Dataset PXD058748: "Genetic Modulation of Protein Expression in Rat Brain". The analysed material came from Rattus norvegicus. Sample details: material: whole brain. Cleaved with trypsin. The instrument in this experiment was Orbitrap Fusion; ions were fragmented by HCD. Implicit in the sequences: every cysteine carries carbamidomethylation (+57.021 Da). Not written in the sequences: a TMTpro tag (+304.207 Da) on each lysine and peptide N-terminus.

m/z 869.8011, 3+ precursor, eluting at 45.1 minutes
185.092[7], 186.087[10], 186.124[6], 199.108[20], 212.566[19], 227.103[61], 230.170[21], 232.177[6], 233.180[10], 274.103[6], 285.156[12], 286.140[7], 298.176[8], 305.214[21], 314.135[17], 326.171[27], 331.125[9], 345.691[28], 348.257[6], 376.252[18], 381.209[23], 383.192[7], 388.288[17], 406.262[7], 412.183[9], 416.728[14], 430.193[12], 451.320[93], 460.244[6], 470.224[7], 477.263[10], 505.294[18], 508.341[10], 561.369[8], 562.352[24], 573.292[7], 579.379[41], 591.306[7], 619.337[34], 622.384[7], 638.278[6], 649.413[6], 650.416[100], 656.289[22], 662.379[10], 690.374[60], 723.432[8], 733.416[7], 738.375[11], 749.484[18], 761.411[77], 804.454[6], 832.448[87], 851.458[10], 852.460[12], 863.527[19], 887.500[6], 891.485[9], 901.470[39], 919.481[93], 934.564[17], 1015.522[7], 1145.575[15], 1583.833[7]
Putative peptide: AENAAASPEVGSADVANVAQK
Estimated confidence: secure, 99%
Formula: C98[13C]14H185N27[15N]4O39
Monoisotopic mass: 2606.3797 Da
Error: +0.7 ppm
Matched intensity: 76%
Cleavages seen: 14 of 20
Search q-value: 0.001
Assignments: 185.092 int SP, 186.087 int NA, 199.108 int PE-CO, 227.103 int PE, 274.103 int SAD, 285.156 int VAN, 286.140 int EVG, 305.214 tag ion, 314.135 int SPE, 326.171 int PEV, 331.125 int GSAD, 348.257 a1, 376.252 b1, 383.192 int PEVG, 451.320 y1, 470.224 int PEVGS, 505.294 b2, 561.369 y2-H2O, 562.352 y2-NH3, 579.379 y2, 619.337 b3, 650.416 y3, 662.379 a4, 690.374 b4, 733.416 a5, 749.484 y4, 761.411 b5, 804.454 a6, 832.448 b6, 863.527 y5, 891.485 a7, 901.470 b7-H2O, 919.481 b7, 934.564 y6, 1145.575 b9
Probably mixed in: GDNFLYTNGK, charge 2, m/z 868.98; its peaks: 477.263 b2, 508.341 y2, 591.306 b3, 622.384 y3, 723.432 y4, 738.375 b4, 851.458 b5